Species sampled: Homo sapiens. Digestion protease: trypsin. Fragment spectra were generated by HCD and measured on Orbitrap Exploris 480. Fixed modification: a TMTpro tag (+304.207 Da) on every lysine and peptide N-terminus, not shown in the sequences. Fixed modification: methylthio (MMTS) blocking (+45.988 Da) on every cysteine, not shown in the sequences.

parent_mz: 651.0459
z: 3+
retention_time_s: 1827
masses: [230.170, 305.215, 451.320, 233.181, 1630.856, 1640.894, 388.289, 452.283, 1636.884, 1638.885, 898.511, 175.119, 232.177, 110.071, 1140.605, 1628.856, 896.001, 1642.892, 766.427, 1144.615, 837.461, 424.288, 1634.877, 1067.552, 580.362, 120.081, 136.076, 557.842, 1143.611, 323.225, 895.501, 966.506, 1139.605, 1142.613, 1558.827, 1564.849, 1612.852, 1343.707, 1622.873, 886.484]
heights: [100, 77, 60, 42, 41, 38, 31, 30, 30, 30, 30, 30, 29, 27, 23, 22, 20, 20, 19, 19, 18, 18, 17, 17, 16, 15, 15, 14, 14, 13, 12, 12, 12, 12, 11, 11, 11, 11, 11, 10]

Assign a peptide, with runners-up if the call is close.
FKTEADAEK (firm, 99%)

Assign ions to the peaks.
{"intact tag": 305.215, "y1": 451.320, "b1": 452.283, "y4": 766.427, "y5": 837.461, "a1": 424.288, "y7": 1067.552, "y2": 580.362, "imm. F": 120.081, "b4++": 557.842, "y6": 966.506}

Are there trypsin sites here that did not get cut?
Missed after K2; count 1.

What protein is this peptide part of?
Nucleolin (NCL, P19338), residues 436 to 444.

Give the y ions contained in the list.
y1, y2, y4, y5, y6 and y7.

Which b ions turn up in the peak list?
b1 and b4.